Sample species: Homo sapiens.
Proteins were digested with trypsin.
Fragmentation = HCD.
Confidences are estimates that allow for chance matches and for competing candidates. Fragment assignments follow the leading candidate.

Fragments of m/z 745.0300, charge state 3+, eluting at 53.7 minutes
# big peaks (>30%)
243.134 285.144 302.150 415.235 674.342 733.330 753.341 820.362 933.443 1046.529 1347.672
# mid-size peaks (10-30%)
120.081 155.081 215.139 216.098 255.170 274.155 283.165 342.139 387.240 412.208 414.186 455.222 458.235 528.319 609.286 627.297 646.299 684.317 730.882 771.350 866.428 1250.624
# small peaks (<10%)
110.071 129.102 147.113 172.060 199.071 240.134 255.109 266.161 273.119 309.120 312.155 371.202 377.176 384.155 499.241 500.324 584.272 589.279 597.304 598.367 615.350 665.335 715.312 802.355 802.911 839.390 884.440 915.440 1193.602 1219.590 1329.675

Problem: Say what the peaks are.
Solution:
y8: 820.362
y13²⁺: 674.342
y13: 1347.672
y9: 933.443
PGF internal: 302.150
b2: 285.144
IPGF internal: 415.235
IE internal: 243.134
y7: 733.330
y10: 1046.529
PG internal: 155.081
immonium F: 120.081
y6: 646.299
y12: 1250.624
b3: 414.186
SQ internal: 216.098
PGFLI internal: 528.319
IE-CO internal: 215.139
y4: 458.235
y14²⁺: 730.882
y8-H2O: 802.355
y16²⁺: 802.911
immonium H: 110.071
SQG internal: 273.119
y13-H2O: 1329.675
b1: 172.060
y5: 589.279
SQG-H2O internal: 255.109
y2-H2O: 266.161
y11: 1193.602
y1-H2O: 129.102
PGFLIS internal: 615.350
y9-H2O: 915.440
y1: 147.113
y3: 371.202
y11²⁺: 597.304
y13-H2O²⁺: 665.335
y7-H2O: 715.312

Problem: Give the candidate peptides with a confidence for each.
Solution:
1. [Acetyl]-EIESQGSIPGFLISSGMSSHK (near certain, 99%)

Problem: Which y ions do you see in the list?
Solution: y1, y3, y4, y5, y6, y7, y8, y9, y10, y11, y12, y13, y14 and y16.